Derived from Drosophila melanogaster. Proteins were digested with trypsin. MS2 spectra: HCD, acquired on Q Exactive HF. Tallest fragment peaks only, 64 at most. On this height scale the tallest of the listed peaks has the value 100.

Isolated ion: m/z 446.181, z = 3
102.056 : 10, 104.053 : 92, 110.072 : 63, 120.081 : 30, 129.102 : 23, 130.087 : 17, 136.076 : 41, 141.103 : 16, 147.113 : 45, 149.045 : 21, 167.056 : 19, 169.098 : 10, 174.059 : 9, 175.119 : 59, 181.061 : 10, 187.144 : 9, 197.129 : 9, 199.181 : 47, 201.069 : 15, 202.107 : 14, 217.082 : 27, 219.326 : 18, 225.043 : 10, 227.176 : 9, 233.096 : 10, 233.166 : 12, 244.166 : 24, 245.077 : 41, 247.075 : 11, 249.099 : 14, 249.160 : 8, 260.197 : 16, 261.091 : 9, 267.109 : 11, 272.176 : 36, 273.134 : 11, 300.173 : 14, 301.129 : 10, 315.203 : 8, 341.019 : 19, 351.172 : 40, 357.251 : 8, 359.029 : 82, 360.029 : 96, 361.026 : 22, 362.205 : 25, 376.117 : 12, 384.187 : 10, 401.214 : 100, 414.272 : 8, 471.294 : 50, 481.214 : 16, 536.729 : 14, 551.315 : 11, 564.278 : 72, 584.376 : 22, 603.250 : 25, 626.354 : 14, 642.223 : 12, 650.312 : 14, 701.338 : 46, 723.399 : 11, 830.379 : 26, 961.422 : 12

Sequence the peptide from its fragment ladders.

The precursor is at m/z 446.181, its charge is 3+, and its neutral mass is 1335.521 Da.

The y series is read from the C-terminus and starts from water plus a proton (19.018):
y1 175.119: +156.101 = R
y3 401.214: +226.095 = a gap, perhaps E + P
y4 564.278: +163.064 = Y
y5 701.338: +137.060 = H
y6 830.379: +129.041 = E
y7 961.422: +131.043 = M
Final y -> MH+: 375.11 = an unassigned stretch

Reading from the N-terminal end, the b series starts at a proton (1.007):
b2 247.075: +246.068 = a gap, perhaps D + M
b3 376.117: +129.042 = E

Sequence with mass gaps: (246.068 Da)EMEHY(226.095 Da)R.

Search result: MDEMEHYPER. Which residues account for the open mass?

Gap 246.068 -> MD (246.067)
Gap 226.095 -> PE (226.095)
The whole peptide comes to 1335.522 Da, against 1335.521 measured.

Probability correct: 99%
Annotation: 175.119 y1, 401.214 y3, 564.278 y4, 701.338 y5, 351.172 y5(2+), 830.379 y6, 961.422 y7, 481.214 y7(2+), 603.250 y9(2+), 247.075 b2, 376.117 b3, 384.187 y3-NH3, 536.729 y8-H2O(2+), 102.056 imm. E, 104.053 imm. M, 110.072 imm. H, 136.076 imm. Y